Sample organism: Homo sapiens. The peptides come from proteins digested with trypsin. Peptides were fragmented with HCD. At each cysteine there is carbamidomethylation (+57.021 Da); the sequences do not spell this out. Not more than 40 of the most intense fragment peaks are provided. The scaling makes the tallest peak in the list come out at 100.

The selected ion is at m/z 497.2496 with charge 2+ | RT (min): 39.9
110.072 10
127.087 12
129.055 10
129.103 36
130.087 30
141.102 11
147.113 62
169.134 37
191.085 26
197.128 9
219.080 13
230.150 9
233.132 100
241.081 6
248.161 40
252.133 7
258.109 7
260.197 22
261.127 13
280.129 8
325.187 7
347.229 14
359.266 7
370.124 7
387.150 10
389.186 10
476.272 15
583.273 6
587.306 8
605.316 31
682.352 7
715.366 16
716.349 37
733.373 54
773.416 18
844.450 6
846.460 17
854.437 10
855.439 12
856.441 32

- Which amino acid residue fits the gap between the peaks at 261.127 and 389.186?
  A gap of 128.059 fits glutamine (Q), residue mass 128.059.

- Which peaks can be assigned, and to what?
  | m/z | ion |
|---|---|
| 129.10 | y(1)-H2O |
| 130.09 | y(1)-NH3 |
| 147.11 | y(1) |
| 197.13 | b(2)-CH4SO |
| 230.15 | y(2)-H2O |
| 233.13 | a(2) |
| 248.16 | y(2) |
| 258.11 | int QE |
| 261.13 | b(2) |
| 325.19 | b(3)-CH4SO |
| 347.23 | y(3) |
| 387.15 | int QEE |
| 389.19 | b(3) |
| 476.27 | y(4) |
| 583.27 | b(5)-CH4SO |
| 587.31 | y(5)-H2O |
| 605.32 | y(5) |
| 715.37 | y(6)-H2O |
| 716.35 | y(6)-NH3 |
| 733.37 | y(6) |
| 846.46 | y(7) |

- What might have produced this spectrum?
  M(+15.99)LQEEVTK
P(correct): 0.99
Other candidates: none

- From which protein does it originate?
  Golgin subfamily B member 1 (GOLGB1, Q14789), residues 1886 to 1893.

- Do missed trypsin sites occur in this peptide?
  No site was missed.